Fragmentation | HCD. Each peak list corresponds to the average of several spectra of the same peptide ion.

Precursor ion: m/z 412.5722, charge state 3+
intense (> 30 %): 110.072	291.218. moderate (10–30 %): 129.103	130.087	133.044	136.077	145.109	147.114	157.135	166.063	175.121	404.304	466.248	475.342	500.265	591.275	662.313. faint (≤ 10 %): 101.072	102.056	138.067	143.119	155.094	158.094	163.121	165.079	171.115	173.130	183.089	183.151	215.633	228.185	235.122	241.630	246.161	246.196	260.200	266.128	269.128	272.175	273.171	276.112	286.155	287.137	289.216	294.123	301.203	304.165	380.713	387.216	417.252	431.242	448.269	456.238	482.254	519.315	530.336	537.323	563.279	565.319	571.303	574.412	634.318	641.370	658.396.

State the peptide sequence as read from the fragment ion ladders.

In neutral form, the 3+ precursor at m/z 412.5722 has a mass of 1234.695 Da.

y series, read from the C-terminus, starting from water plus a proton (19.018):
y1 291.218: +272.200 = K(+144.10)
y2 404.304: +113.086 = L/I
y3 475.342: +71.038 = A
y4 574.412: +99.070 = V
What is left from the last y ion to MH+: 661.29 = unidentified residues

Reading from the N-terminal end, the b series starts at a proton (1.007):
b1 273.171: +272.164 = Q with the terminal +144.10
b3 431.242: +158.071 = possibly A + S, or G + T
b? 591.275: +160.033 = possibly C + G
b? 662.313: +71.038 = A

These steps get as far as [iTRAQ4plex]-Q<gap 158.071><gap 160.033>AVALK[iTRAQ4plex], leaving the gaps open. Mass does not tell L from I, so L stands for either.

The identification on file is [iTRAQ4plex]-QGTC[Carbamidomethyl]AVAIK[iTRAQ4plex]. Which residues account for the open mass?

Gap 158.071 -> GT (158.069)
Gap 160.033 -> C[Carbamidomethyl] (160.031)
Its calculated mass is 1234.695 Da, and the precursor gives 1234.695.

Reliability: 99%
Annotation: 291.218 [y_1+], 404.304 [y_2+], 475.342 [y_3+], 145.109 [cleaved tag], 591.275 [b_4+], 662.313 [b_5+], 133.044 [C(cam) immonium], 273.171 [b_1+], 431.242 [b_3+], 563.279 [a_4+], 634.318 [a_5+], 101.072 [Q immonium], 574.412 [y_4+]